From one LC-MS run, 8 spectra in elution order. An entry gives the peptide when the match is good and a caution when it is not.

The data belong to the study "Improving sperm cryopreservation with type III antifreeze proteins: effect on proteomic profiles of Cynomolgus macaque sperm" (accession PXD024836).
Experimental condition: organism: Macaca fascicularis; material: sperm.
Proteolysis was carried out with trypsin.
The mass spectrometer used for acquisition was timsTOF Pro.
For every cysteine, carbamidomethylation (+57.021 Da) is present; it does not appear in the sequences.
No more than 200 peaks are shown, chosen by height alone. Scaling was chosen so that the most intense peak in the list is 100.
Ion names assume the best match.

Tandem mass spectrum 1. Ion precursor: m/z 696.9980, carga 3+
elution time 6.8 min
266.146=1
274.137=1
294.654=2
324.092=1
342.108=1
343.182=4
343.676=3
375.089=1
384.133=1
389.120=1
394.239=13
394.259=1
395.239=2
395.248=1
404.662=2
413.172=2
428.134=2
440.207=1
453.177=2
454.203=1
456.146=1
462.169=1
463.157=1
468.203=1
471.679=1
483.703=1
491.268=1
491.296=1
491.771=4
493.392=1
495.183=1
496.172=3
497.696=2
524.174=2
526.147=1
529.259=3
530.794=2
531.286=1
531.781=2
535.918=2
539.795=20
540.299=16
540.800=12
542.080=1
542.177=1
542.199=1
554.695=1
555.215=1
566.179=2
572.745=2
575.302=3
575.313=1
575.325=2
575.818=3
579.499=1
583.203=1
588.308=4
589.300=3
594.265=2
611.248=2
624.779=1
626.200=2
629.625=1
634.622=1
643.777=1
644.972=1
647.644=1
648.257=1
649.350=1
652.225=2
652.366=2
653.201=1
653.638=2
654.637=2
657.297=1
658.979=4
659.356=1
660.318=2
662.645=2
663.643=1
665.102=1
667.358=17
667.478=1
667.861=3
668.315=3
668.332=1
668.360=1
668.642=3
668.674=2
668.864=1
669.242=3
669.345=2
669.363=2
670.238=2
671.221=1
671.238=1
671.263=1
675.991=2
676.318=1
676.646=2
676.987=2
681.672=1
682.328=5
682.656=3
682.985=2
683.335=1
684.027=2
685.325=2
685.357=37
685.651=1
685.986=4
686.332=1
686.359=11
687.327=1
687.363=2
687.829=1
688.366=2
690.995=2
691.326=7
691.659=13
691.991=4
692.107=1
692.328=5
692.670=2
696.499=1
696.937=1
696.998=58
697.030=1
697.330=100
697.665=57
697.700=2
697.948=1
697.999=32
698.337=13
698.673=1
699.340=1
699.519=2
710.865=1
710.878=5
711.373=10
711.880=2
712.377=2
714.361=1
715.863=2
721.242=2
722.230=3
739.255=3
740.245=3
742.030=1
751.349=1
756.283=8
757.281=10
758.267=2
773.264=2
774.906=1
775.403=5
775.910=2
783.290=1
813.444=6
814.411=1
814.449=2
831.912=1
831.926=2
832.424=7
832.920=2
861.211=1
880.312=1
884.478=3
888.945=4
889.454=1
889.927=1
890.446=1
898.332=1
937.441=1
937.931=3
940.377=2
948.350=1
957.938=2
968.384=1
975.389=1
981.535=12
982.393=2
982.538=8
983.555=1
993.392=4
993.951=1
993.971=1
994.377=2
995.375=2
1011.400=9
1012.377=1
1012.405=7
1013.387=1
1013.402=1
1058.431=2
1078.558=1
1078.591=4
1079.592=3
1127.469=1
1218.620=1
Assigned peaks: 266.146 internal-APP, 294.654 y5++, 343.182 y6++, 394.239 internal-PPAK, 395.239 internal-PPAK iso1, 491.268 y9++, 491.296 internal-PPAKP, 524.174 b5-NH3, 530.794 y10-H2O++, 531.286 y10-NH3++, 539.795 y10++, 540.299 y10++ iso1, 540.800 y10++ iso2, 575.325 y11++, 588.308 y5, 652.225 b6-NH3, 667.358 y13++, 667.861 y13++ iso1, 668.332 y6-NH3, 668.360 y13++ iso2, 668.864 y13++ iso3, 669.242 b6, 685.357 y6, 690.995 parent-H2O+++, 691.326 parent-NH3+++, 691.659 parent-NH3+++ iso1, 691.991 parent-NH3+++ iso2, 692.328 parent-NH3+++ iso3, 696.998 parent+++, 697.330 parent+++ iso1, 697.665 parent+++ iso2, 697.999 parent+++ iso3, 710.878 y14++, 739.255 b7-NH3, 751.349 b15++, 756.283 b7, 774.906 y15++, 813.444 y7, 814.449 y7 iso1, 831.926 y16++, 884.478 y8, 888.945 y17++, 889.454 y17++ iso1, 937.441 y18-NH3++, 940.377 b9, 957.938 b19++, 981.535 y9, 982.538 y9 iso1, 993.392 b10-H2O, 994.377 b10-NH3, 995.375 b10-NH3 iso1, 1011.400 b10, 1012.405 b10 iso1, 1013.402 b10 iso2, 1078.591 y10, 1079.592 y10 iso1
Top hit: N(-nh3)TNNNQSPSAPPAKPPSTQR
Reliability: 0.35
Competing matches: NTN(-nh3)NNQSPSAPPAKPPSTQR, probability 0.35; another sequence or form, probability 0.30
The doubt is over which residue is modified.

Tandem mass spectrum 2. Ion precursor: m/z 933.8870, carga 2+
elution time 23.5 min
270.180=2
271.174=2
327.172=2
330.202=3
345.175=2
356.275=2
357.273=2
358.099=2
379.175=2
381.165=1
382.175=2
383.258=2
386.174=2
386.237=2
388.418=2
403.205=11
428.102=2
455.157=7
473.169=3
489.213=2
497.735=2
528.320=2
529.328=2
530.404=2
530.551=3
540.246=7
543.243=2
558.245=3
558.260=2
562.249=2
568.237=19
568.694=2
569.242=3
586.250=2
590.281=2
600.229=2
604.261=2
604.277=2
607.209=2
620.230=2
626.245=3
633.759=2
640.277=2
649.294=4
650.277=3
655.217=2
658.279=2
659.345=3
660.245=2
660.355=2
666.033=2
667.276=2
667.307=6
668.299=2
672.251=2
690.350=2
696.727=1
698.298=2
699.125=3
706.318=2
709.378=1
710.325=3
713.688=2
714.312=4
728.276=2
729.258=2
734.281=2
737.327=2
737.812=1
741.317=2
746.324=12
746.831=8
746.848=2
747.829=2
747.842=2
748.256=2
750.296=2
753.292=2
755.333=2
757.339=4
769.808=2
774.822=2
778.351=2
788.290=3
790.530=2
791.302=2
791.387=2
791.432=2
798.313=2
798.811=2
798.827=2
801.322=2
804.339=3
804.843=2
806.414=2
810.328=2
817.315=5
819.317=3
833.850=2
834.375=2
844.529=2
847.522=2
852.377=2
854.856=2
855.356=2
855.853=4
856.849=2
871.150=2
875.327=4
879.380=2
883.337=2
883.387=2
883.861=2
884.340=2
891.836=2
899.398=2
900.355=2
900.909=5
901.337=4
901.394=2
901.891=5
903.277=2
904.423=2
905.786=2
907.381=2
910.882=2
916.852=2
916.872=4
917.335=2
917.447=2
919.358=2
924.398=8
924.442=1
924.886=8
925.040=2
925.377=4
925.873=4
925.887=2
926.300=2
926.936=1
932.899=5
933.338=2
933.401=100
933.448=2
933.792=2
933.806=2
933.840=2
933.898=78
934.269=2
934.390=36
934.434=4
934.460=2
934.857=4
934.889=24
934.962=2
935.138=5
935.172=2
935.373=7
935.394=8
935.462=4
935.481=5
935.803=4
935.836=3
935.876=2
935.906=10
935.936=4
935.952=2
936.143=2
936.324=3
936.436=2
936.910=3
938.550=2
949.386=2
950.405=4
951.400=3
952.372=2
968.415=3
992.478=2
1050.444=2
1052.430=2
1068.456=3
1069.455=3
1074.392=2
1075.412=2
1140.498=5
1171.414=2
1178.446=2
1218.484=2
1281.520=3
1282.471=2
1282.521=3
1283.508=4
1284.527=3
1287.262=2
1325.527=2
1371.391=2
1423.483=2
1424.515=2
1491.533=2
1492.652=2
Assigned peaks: 358.099 b3-H2O, 386.174 y3-NH3, 403.205 y3, 455.157 b4-H2O, 473.169 b4, 568.237 b5-H2O, 569.242 b5-H2O iso1, 586.250 b5, 649.294 y5-H2O, 650.277 y5-NH3, 667.307 y5, 728.276 b6-H2O, 737.327 y13-H2O++, 737.812 y13-NH3++, 746.324 y13++, 746.831 y13++ iso1, 778.351 y6-NH3, 817.315 b7, 834.375 y7-H2O, 852.377 y7, 900.355 b8-H2O, 924.886 parent-H2O++, 949.386 y8, 1050.444 y9, 1281.520 y11, 1282.521 y11 iso1, 1283.508 b12-H2O
Top hit: EMDPICATN(-nh3)GQTYNNR
Reliability: 0.35
Competing matches: another sequence or form, probability 0.65

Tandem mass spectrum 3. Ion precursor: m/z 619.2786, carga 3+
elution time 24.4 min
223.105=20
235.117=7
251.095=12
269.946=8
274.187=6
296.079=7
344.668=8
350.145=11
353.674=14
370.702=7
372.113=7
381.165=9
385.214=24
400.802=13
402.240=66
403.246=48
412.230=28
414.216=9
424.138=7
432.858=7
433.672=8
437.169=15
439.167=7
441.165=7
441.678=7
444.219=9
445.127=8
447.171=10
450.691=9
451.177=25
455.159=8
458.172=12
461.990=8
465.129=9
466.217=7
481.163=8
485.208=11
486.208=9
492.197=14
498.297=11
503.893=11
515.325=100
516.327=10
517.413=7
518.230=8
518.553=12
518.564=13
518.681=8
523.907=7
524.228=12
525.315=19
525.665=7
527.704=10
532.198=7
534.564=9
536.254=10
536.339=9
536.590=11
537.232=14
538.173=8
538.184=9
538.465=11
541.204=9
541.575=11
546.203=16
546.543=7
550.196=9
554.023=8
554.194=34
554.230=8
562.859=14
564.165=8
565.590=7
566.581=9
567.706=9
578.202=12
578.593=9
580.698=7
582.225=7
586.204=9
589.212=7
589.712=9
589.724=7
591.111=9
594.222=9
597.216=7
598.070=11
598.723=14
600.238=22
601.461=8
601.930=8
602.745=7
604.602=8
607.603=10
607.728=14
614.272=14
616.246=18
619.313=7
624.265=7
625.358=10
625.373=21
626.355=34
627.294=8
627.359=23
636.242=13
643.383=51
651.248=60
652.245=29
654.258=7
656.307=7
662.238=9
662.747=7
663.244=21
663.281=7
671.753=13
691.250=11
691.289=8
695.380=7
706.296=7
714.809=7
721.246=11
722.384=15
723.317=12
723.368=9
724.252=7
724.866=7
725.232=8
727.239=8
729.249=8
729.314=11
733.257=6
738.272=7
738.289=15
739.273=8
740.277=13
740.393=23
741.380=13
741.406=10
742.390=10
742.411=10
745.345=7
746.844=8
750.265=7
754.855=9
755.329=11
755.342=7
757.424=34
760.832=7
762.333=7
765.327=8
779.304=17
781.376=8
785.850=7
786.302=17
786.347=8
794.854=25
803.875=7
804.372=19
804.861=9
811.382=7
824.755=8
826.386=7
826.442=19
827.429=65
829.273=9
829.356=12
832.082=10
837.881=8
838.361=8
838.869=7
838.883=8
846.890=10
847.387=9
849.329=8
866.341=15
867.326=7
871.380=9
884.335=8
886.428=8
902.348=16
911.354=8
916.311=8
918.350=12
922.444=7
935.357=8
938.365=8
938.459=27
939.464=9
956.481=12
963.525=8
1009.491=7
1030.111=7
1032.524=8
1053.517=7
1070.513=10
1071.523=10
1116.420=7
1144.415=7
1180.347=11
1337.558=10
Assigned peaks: 223.105 a2, 274.187 y2, 350.145 internal-PHD, 370.702 y6++, 385.214 y3-NH3, 402.240 y3, 414.216 y7++, 439.167 internal-HDW, 451.177 b7++, 485.208 b4, 498.297 y4-NH3, 515.325 y4, 516.327 y4 iso1, 550.196 b9-NH3++, 554.194 internal-HDWD, 582.225 b5-H2O, 598.723 b10-NH3++, 600.238 b5, 626.355 y5-NH3, 627.359 y5-NH3 iso1, 643.383 y5, 651.248 internal-PHDWD, 662.238 b11-H2O++, 723.368 y6-NH3, 740.393 y6, 754.855 y12++, 779.304 internal-PHDWDQ, 786.302 b6, 794.854 y13-NH3++, 827.429 y7, 837.881 y14-H2O++, 838.361 y14-NH3++, 838.869 y14-NH3++ iso1, 846.890 y14++, 847.387 y14++ iso1, 938.459 y8-NH3, 939.464 y8-NH3 iso1, 1070.513 y9, 1071.523 y9 iso1, 1116.420 b9
Top hit: YSPHDWDQSN(-nh3)QLQVR
Reliability: 0.70
Competing matches: another sequence or form, probability 0.30

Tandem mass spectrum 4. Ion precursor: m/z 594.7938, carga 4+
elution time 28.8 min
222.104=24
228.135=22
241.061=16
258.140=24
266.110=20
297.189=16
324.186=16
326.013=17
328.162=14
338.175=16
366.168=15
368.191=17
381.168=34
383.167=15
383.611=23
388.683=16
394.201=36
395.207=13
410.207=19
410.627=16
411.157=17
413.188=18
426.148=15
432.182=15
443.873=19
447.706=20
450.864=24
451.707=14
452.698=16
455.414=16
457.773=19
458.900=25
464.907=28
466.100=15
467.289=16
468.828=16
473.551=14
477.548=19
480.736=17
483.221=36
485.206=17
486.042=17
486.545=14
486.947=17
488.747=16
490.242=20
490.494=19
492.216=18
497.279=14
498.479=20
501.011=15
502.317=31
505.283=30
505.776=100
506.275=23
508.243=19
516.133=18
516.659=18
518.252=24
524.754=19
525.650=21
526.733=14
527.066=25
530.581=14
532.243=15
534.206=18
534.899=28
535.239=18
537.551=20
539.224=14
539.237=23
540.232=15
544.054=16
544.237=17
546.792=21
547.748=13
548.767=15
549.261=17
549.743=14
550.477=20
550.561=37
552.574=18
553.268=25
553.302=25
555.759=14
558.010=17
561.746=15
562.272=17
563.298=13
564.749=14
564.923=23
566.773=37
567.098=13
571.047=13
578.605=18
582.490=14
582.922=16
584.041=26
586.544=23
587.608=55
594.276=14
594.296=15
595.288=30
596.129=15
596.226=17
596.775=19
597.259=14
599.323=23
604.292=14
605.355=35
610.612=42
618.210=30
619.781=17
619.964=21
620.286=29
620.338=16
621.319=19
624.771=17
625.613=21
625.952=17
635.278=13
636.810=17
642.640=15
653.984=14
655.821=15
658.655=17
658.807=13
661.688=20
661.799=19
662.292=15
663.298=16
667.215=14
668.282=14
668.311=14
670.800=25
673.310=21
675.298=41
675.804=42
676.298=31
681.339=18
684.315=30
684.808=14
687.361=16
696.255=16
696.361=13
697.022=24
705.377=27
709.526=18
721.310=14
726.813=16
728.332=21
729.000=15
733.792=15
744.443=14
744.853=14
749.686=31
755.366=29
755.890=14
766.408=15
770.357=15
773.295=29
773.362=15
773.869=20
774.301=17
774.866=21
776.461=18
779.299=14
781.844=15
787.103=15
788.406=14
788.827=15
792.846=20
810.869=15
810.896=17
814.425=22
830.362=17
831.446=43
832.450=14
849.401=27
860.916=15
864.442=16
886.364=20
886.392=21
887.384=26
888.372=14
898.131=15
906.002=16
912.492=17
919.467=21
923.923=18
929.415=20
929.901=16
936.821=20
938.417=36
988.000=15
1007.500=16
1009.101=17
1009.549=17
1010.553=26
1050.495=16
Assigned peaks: none made
Top hit: unknown

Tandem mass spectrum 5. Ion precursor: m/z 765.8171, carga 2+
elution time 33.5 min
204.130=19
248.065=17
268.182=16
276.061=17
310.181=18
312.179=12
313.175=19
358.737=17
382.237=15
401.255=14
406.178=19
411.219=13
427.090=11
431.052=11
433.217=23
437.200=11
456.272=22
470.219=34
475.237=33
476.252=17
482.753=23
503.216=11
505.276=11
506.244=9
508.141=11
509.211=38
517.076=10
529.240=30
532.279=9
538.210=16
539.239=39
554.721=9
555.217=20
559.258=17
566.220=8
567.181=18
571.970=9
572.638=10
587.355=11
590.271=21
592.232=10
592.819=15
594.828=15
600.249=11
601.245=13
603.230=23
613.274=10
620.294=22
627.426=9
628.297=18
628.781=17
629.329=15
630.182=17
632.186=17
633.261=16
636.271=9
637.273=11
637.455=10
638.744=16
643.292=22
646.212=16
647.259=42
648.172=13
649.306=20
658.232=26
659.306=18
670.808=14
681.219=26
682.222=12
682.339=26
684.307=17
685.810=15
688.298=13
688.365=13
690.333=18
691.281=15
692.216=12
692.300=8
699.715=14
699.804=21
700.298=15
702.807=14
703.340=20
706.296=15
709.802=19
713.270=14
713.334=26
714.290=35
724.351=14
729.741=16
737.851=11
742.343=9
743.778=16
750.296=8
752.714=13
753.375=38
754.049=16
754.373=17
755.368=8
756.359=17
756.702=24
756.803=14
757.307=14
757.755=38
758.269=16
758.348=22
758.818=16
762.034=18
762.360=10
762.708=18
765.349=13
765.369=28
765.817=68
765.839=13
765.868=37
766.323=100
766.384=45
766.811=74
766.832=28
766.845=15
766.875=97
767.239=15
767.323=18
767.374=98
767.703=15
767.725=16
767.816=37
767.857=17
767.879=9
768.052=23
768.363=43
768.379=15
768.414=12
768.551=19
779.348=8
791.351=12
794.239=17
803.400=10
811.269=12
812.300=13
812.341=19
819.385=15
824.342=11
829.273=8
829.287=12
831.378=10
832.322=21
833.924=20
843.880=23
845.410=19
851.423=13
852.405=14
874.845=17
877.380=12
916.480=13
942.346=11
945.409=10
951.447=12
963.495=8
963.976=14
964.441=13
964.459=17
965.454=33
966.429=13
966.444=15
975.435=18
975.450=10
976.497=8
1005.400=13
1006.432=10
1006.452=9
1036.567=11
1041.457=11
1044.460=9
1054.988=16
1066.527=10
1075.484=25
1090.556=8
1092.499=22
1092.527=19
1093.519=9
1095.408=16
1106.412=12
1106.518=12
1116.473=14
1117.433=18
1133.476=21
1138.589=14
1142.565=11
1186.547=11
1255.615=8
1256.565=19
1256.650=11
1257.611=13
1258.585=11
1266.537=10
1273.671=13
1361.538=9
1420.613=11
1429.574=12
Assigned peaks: 248.065 a2, 276.061 b2, 312.179 y2, 475.237 y3, 567.181 b4, 590.271 y4, 628.297 y9++, 681.219 b5, 682.222 b5 iso1, 699.804 y10-NH3++, 703.340 y5, 756.803 parent-H2O++, 757.307 parent-H2O++ iso1, 765.817 parent++, 766.323 parent++ iso1, 811.269 b6-NH3, 964.459 y7, 1075.484 y8-NH3, 1092.527 y8
Top hit: N(deam)CYQNFLDYHR
Reliability: 0.35
Competing matches: another sequence or form, probability 0.65

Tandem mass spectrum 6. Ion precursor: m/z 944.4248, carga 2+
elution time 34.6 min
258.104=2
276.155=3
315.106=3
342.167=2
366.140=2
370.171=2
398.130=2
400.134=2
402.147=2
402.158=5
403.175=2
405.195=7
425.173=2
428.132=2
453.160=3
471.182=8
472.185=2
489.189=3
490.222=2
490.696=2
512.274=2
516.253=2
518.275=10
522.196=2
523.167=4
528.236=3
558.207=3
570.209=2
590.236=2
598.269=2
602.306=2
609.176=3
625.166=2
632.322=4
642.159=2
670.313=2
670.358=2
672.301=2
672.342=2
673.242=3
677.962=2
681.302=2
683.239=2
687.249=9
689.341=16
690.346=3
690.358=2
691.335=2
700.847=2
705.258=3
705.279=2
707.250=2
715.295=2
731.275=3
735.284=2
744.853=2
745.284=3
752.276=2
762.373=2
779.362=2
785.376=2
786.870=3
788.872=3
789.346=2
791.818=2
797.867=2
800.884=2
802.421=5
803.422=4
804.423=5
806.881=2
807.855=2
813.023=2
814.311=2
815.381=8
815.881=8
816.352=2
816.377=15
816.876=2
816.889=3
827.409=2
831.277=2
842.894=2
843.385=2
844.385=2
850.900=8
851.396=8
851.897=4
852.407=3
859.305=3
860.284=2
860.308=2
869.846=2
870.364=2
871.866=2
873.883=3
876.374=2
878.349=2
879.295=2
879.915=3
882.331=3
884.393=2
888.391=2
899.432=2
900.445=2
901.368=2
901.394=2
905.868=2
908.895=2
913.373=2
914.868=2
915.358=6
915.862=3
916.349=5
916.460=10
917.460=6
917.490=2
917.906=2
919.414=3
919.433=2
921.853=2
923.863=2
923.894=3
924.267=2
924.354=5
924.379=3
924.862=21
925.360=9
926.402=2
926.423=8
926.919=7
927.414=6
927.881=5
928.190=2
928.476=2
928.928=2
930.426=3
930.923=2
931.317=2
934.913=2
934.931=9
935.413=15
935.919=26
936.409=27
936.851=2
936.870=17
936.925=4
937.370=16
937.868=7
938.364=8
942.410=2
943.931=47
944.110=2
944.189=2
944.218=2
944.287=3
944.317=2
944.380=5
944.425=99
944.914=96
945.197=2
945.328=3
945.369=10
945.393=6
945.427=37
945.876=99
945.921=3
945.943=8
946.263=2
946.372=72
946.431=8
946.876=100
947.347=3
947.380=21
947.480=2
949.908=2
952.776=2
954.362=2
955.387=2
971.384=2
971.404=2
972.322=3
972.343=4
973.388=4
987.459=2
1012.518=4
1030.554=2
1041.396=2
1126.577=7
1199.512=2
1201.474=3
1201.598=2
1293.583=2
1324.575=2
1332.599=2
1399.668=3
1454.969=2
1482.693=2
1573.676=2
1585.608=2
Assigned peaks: 258.104 b3, 276.155 y2, 402.158 b5, 405.195 y3, 471.182 b6-H2O, 472.185 b6-H2O iso1, 489.189 b6, 518.275 y4, 558.207 b7-H2O, 632.322 y5, 687.249 b8-H2O, 689.341 y6, 690.346 y6 iso1, 691.335 y13-H2O++, 705.258 b8, 802.421 y7, 803.422 y7 iso1, 806.881 y16-H2O++, 842.894 y17-NH3++, 859.305 b10, 860.308 b10 iso1, 899.432 y8-NH3, 916.460 y8, 917.460 y8 iso1, 935.413 parent-H2O++, 935.919 parent-NH3++, 944.425 parent++, 954.362 b11-H2O, 1012.518 y9-NH3, 1126.577 y10, 1199.512 b13, 1399.668 y13
Top hit: DAAGSSSEGN(-nh3)LNLGNLEEK
Reliability: 0.55
Competing matches: DAAGSSSEGNLN(-nh3)LGNLEEK, probability 0.20; another sequence or form, probability 0.25
The doubt is over which residue is modified.

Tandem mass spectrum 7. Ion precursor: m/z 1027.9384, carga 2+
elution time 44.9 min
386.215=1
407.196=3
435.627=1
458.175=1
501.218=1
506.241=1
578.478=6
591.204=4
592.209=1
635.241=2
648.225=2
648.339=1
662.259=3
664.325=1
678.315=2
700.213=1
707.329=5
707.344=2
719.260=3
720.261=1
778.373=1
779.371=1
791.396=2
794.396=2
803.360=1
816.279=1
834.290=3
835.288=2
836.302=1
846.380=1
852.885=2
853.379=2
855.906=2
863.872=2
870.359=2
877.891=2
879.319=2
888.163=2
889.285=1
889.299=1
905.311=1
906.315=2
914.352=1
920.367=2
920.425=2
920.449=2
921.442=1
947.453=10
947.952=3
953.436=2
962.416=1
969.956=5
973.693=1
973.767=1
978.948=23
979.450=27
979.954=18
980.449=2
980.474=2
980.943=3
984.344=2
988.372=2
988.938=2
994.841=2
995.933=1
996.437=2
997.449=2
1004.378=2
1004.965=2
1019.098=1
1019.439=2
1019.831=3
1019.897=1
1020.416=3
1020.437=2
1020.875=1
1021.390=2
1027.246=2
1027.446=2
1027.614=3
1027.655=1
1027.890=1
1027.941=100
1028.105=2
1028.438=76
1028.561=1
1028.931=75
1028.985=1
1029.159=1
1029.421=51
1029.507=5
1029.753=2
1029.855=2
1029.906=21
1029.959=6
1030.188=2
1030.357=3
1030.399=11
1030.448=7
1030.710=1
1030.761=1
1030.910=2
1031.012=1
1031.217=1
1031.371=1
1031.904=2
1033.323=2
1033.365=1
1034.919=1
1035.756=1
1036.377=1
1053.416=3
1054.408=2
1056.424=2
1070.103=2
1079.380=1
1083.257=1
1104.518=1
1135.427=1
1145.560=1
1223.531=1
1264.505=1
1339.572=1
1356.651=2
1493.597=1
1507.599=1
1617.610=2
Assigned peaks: 506.241 y4, 635.241 b6-CH4SO, 678.315 y6, 779.371 y14-NH3++, 791.396 y7, 836.302 b7, 920.449 y8, 962.416 y17-H2O++, 978.948 parent-H3PO4++, 979.450 parent-H3PO4++ iso1, 979.954 parent-H3PO4++ iso2, 980.449 parent-H3PO4++ iso3, 1019.439 parent-NH3++, 1027.941 parent++, 1028.438 parent++ iso1, 1028.931 parent++ iso2, 1036.377 b9, 1135.427 b10, 1264.505 b11, 1356.651 y12
Top hit: IAS(ph)EM(ox)AHEAVELTAAEMR
Reliability: 0.35
Competing matches: another sequence or form, probability 0.65

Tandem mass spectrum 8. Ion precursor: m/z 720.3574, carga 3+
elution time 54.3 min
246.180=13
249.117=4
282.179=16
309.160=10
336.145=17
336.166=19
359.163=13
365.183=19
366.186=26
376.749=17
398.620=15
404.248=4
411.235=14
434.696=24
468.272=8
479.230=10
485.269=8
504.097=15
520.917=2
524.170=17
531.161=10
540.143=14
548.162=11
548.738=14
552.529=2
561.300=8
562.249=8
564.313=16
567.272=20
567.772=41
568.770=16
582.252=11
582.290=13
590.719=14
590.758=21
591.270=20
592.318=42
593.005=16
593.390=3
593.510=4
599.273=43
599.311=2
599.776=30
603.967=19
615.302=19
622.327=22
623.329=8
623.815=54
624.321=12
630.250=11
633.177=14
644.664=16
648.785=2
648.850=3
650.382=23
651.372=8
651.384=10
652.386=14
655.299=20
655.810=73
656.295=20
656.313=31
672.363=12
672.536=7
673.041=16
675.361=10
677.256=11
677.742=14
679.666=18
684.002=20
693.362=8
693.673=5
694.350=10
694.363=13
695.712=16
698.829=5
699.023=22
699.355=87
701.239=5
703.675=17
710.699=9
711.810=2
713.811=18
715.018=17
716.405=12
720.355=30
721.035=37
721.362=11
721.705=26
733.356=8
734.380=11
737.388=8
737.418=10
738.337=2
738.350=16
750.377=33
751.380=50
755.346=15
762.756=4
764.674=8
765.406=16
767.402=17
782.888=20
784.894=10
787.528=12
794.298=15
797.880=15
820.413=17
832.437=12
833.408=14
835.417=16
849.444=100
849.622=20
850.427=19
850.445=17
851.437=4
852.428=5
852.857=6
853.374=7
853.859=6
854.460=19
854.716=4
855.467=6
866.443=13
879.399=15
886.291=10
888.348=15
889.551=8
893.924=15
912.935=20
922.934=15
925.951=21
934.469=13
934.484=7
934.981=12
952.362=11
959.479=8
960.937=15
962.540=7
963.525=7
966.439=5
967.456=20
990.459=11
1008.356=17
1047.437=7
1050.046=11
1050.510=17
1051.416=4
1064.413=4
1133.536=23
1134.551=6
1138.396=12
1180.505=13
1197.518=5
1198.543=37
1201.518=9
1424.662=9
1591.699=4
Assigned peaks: 246.180 y2, 365.183 b3, 404.248 y4, 479.230 b4, 567.272 y11-CH4SO++, 590.758 y11-NH3++, 592.318 b5, 599.273 y11++, 599.776 y11++ iso1, 623.815 y12-CH4SO++, 624.321 y12-CH4SO++ iso1, 650.382 y6, 651.384 y6 iso1, 655.810 y12++, 656.313 y12++ iso1, 675.361 b6-H2O, 693.362 b6, 699.023 parent-CH4SO+++, 720.355 parent+++, 733.356 b7-NH3, 750.377 b7, 755.346 b14++, 765.406 y7, 832.437 b8-NH3, 835.417 y8-NH3, 849.444 b8, 850.445 b8 iso1, 852.428 y8, 912.935 b17-H2O++, 962.540 b9, 967.456 y9, 1050.510 y10, 1133.536 y11-CH4SO, 1180.505 y11-NH3, 1197.518 y11
Top hit: NLHNITGVLM(ox)T(-h2o)DSDFVSAVK
Reliability: 0.75
Competing matches: NLHNITGVLM(ox)TD(-h2o)SDFVSAVK, probability 0.05; NLHNITGVLM(ox)TDS(-h2o)DFVSAVK, probability 0.05
The doubt is over which residue is modified.